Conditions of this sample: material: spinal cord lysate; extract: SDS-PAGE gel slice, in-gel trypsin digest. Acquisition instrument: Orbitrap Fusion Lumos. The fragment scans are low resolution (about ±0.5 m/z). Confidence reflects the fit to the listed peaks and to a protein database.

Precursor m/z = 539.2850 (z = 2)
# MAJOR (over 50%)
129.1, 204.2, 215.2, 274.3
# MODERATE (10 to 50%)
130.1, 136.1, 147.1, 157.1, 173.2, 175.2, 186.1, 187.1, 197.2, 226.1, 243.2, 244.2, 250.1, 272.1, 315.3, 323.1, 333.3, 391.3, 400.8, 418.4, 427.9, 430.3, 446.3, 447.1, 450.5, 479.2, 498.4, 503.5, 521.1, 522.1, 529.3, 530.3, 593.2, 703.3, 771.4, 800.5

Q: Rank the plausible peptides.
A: ELNKM[+15.9949]LEGK (0.99)

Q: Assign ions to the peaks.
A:
| m/z | ion |
|---|---|
| 129.1 | y1-18 |
| 147.1 | y1 |
| 186.1 | y2-18 |
| 204.2 | y2 |
| 215.2 | a2 |
| 243.2 | b2 |
| 315.3 | y3-18 |
| 333.3 | y3 |
| 418.4 | y7^2+ |
| 446.3 | y4 |
| 530.3 | prec-18^2+ |
| 593.2 | y5 |
| 703.3 | y6-18 |

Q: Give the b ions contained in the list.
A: b2.

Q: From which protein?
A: Dihydrolipoyllysine-residue acetyltransferase component of pyruvate dehydrogenase complex, mitochondrial (Dlat, Q8BMF4), residues 458 to 466.